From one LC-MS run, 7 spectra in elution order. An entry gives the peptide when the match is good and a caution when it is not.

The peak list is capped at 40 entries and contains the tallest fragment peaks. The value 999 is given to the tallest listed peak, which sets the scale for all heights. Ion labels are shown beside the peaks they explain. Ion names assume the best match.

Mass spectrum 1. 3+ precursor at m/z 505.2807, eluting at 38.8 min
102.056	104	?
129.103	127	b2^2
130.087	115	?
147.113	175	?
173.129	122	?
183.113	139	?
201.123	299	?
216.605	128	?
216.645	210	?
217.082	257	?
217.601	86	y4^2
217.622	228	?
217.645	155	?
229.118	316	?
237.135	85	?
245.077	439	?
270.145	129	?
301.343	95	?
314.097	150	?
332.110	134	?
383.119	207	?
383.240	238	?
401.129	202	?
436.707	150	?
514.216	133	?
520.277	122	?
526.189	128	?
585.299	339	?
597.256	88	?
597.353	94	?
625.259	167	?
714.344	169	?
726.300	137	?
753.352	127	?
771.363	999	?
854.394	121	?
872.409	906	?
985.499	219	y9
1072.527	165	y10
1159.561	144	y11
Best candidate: KKPSSVTTHLSDGR as its M+1 isotope
Match confidence: 35%
Other candidates: LSWPESEGKPRVK as its M+1 isotope (5%)
More than one peptide fits the precursor and some of the fragments.
Observed mass: 1512.820 Da (M+1 peak)

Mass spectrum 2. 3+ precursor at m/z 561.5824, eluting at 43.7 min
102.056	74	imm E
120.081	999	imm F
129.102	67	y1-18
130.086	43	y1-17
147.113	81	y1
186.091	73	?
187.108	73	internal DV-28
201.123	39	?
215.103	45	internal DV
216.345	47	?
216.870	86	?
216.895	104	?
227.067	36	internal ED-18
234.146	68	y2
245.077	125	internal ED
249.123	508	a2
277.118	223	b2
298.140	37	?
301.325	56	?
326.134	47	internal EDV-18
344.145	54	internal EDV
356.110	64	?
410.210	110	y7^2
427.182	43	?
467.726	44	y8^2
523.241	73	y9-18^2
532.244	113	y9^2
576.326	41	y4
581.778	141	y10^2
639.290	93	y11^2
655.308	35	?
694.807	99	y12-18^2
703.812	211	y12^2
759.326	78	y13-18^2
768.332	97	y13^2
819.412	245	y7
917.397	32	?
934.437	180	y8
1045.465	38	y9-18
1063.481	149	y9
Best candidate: FEEDVEDGGERWSK
Match confidence: 99%
Explained intensity: 87%
Backbone bonds with an ion: 10 of 13
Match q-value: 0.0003
Observed mass: 1681.725 Da
Order not fixed by the main ion series: G8-E10, R11-W12

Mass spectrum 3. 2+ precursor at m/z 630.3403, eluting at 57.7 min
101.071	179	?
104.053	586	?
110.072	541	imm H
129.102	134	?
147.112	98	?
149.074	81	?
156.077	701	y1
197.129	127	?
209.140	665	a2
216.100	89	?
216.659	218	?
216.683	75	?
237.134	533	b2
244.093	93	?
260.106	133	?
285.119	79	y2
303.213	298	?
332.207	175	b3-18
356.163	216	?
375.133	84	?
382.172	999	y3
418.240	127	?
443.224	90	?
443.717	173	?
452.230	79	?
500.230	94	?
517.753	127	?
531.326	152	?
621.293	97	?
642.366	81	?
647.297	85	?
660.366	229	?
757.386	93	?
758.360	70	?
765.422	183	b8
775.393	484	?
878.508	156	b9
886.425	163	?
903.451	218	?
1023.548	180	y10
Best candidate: HVLSGTLGIPEH
Match confidence: 85%
Explained intensity: 47%
Backbone bonds with an ion: 5 of 11
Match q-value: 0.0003
Observed mass: 1258.666 Da
Order not fixed by the main ion series: H1-V2, L3-G8

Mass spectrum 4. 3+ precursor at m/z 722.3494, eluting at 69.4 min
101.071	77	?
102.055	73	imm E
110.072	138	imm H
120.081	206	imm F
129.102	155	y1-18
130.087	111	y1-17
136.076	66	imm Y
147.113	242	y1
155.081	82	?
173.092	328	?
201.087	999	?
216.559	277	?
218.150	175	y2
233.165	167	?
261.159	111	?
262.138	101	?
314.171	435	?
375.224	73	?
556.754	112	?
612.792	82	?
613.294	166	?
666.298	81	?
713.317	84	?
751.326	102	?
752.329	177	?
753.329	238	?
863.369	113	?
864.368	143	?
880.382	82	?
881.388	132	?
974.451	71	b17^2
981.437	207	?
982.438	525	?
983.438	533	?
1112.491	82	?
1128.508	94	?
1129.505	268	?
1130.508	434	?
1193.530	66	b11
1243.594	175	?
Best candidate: TYRGMTPGEAEIHFLEN[+0.9840]AK
Match confidence: 55%
Observed mass: 2164.026 Da

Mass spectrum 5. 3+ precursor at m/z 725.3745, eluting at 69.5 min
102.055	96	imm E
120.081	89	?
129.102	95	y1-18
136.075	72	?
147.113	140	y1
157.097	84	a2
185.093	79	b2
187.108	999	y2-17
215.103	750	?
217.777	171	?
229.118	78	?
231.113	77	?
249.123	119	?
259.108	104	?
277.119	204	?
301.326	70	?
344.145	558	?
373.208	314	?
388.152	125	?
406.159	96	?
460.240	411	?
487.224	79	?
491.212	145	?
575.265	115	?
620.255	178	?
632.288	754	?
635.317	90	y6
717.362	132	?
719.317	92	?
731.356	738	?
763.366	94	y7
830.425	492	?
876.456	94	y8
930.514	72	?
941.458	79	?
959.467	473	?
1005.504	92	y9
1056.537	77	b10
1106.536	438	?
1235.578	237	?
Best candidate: SPLVTREGDTIELQCQVTGK
Match confidence: 85%
Explained intensity: 21%
Backbone bonds with an ion: 7 of 19
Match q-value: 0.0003
Observed mass: 2173.102 Da
Order not fixed by the main ion series: S1-P2, L3-T10, C15-G19

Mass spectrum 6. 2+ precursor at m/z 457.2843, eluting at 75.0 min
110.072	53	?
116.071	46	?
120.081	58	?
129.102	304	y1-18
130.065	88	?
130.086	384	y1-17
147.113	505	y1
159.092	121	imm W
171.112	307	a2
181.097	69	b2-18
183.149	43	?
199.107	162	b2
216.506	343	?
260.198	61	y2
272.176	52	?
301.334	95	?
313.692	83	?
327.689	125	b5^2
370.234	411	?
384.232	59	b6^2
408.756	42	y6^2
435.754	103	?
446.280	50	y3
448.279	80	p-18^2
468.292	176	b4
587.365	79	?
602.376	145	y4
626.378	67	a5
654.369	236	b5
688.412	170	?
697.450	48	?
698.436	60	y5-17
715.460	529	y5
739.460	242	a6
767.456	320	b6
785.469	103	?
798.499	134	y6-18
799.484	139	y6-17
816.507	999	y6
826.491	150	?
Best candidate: PTIRWLK
Match confidence: 98%
Explained intensity: 73%
Backbone bonds with an ion: 6 of 6
Observed mass: 912.554 Da
Order not fixed by the main ion series: none

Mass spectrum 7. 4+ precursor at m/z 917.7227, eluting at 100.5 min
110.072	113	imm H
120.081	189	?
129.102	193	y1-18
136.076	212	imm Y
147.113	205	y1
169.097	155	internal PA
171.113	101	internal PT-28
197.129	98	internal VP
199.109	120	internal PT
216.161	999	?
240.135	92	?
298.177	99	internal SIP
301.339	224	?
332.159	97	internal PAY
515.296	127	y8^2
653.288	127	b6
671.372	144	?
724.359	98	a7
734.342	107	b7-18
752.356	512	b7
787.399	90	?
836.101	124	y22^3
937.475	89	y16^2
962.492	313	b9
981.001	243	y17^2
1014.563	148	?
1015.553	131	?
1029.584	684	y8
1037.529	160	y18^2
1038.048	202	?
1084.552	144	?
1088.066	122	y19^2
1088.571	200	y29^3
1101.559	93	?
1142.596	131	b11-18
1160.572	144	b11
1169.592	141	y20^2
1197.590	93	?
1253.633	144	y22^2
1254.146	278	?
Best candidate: ESEGHLVPLPTPAYTLSDEDSVVSIPPQRYIQK as its M+2 isotope
Match confidence: 90%
Explained intensity: 63%
Backbone bonds with an ion: 12 of 32
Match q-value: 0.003
Observed mass: 3666.862 Da (M+2 peak)
Order not fixed by the main ion series: E1-G4, H5-L6, P8-L9, P10-T11, P12-A13, D18-I25, P26-Q32

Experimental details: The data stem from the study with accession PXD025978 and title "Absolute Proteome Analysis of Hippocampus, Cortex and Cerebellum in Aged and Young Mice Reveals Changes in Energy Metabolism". Organism(s): Mus musculus. Recorded for this sample: strain: C57BL/10J; extract: SDS lysate, MED FASP LysC and trypsin digest. Proteins were proteolysed with trypsin. The instrument in this experiment was Q Exactive HF; ions were fragmented by HCD.